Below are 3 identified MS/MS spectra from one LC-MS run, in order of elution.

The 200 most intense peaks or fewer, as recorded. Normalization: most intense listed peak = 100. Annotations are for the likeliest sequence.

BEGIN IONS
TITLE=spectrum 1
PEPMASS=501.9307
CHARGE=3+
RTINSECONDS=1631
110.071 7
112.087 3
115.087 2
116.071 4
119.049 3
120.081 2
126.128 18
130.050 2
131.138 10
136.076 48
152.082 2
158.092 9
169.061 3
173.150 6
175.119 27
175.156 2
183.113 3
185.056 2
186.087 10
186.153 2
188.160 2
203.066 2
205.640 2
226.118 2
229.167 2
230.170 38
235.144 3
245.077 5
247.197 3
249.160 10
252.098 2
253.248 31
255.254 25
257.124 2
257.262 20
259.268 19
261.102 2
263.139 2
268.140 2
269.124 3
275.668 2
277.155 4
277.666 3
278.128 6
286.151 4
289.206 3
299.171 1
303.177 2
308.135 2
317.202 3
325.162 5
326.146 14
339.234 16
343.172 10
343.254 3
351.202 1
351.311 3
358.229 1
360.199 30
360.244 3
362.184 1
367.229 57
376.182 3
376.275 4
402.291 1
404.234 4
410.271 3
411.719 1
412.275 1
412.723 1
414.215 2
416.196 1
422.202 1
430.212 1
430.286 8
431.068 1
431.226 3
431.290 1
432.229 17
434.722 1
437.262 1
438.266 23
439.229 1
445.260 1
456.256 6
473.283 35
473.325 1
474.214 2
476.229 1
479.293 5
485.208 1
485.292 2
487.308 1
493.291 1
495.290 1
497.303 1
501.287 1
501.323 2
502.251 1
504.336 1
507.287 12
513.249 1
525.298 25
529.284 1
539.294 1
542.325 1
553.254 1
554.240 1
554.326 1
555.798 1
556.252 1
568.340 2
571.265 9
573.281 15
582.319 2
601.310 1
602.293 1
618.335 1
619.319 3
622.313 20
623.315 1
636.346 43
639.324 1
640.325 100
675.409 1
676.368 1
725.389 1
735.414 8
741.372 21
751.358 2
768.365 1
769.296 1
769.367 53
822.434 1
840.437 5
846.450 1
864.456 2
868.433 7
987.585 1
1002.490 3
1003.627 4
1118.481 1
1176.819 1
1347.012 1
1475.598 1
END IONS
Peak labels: y1 +R 175.119 | y2 +Q 303.177 | y3 +G 360.199 | y4 +L 473.283 | y5 +Y 636.346 | y6 +V 735.414 | y7 +E 864.456 | b1 +[+229.1629]-H 367.229 | b2 +A 438.266 | b3 +S 525.298 | b4 +D 640.325 | b5 +E 769.367 | b6 +V 868.433 | b6++ 434.722 | b9++ +YLG 601.310 | y1-NH3 158.092 | y2-NH3 286.151 | y3-NH3 343.172 | y4-NH3 456.256 | y5-NH3 619.319 | y7-H2O 846.450 | b3-H2O 507.287 | b4-H2O 622.313 | b5-H2O 751.358 | b5-H2O++ 376.182 | a1 339.234 | a2 410.271 | a3 497.303 | a5 741.372 | a6 840.437 | internal SD-H2O 185.056 | internal GQ 186.087 | internal SD 203.066 | internal VY-CO 235.144 | internal DE 245.077 | internal YL-CO 249.160 | internal VY 263.139 | internal YL 277.155 | internal LGQ 299.171 | imm(H) 110.071 | imm(R-NH3) 112.087 | imm(Y) 136.076 | intact tag 230.170 | reporter 126.128 | reporter 131.138 | b4-H2O 13C 623.315
Top hit: [+229.1629]-HASDEVYLGQR
Conf.: 0.99
Modified residues: a TMT 6/10/11-plex tag on the N-terminus; Calculated mass: 1502.7680 Da; Neutral mass: 1502.770 Da

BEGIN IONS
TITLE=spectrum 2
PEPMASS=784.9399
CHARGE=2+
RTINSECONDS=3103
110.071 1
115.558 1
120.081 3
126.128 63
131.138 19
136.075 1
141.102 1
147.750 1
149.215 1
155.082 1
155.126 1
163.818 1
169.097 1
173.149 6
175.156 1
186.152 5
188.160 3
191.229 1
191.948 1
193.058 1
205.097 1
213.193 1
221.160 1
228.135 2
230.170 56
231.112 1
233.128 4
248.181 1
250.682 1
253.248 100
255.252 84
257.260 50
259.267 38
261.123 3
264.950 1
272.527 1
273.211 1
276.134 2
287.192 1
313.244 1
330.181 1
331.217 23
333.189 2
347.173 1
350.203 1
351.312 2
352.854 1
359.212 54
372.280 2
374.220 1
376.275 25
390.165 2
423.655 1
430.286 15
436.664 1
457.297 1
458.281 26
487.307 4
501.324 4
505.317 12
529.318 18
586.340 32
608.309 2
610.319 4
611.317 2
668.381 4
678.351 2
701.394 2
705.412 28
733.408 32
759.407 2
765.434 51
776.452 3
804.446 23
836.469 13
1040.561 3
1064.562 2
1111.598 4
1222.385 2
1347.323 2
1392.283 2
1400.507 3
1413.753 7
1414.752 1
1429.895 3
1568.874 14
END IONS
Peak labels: y1 +K[+229.1629] 376.275 | y2 +E 505.317 | y3 +Y 668.381 | y4 +P 765.434 | y5 +A 836.469 | y7 +GF 1040.561 | y8 +A 1111.598 | b1 +[+229.1629]-E 359.212 | b2 +V 458.281 | b3 +A 529.318 | b4 +G 586.340 | b5 +F 733.408 | b6 +A 804.446 | b8 +PY 1064.562 | y2-H2O 487.307 | a1 331.217 | a2 430.286 | a3 501.324 | a5 705.412 | a6 776.452 | prec 1568.874 | internal AP-CO 141.102 | internal AP 169.097 | internal GF 205.097 | internal VAG 228.135 | internal PY-CO 233.128 | internal PY 261.123 | internal AGF 276.134 | internal AGFA 347.173 | internal PYE 390.165 | imm(F) 120.081 | imm(Y) 136.075 | intact tag 230.170 | reporter 126.128 | reporter 131.138
Top hit: [+229.1629]-EVAGFAPYEK[+229.1629]
Conf.: 0.99
Modified residues: a TMT 6/10/11-plex tag on the N-terminus and a TMT 6/10/11-plex tag on K10; Calculated mass: 1567.8652 Da; Neutral mass: 1567.865 Da

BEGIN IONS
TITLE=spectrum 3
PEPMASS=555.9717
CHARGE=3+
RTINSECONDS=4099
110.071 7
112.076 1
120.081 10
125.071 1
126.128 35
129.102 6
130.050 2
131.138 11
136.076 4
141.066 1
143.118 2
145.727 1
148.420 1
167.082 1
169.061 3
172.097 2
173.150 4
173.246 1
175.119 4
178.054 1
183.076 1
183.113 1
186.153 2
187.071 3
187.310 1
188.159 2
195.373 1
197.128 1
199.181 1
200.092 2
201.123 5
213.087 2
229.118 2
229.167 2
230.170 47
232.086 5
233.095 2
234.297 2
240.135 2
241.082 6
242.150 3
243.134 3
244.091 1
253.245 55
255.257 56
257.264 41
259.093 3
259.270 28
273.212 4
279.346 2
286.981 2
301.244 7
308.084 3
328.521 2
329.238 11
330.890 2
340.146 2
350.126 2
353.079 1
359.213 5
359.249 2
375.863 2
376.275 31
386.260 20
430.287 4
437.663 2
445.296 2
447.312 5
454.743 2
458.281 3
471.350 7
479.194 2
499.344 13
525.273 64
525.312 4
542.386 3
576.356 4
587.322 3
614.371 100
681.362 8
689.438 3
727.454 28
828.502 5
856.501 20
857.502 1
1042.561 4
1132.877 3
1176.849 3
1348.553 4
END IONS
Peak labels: y1 +K[+229.1629] 376.275 | y2 +C[+45.9877] 525.273 | y4 +GV 681.362 | b1 +[+229.1629]-V 329.238 | b2 +G 386.260 | b3 +I 499.344 | b4 +D 614.371 | b5 +L 727.454 | b6 +E 856.501 | b8 +EG 1042.561 | y1-NH3 359.249 | a1 301.244 | a3 471.350 | a6 828.502 | internal EG-H2O 169.061 | internal EG 187.071 | internal ID-CO 201.123 | internal ID 229.118 | internal EE-H2O 241.082 | internal LE 243.134 | internal EE 259.093 | intact tag 230.170 | reporter 126.128 | reporter 131.138 | b6 13C 857.502
Top hit: [+229.1629]-VGIDLEEGVC[+45.9877]K[+229.1629]
Conf.: 0.90
Neutral mass: 1664.893 Da

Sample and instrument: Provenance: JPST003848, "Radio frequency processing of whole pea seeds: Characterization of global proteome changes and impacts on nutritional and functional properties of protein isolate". Sample organism: Lathyrus oleraceus subsp. oleraceus. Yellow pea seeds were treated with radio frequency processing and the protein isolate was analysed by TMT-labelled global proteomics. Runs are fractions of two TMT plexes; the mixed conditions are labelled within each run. The sample: material: seed protein isolate. Proteins were cut into peptides with trypsin. Measurements were performed with Q Exactive as the instrument.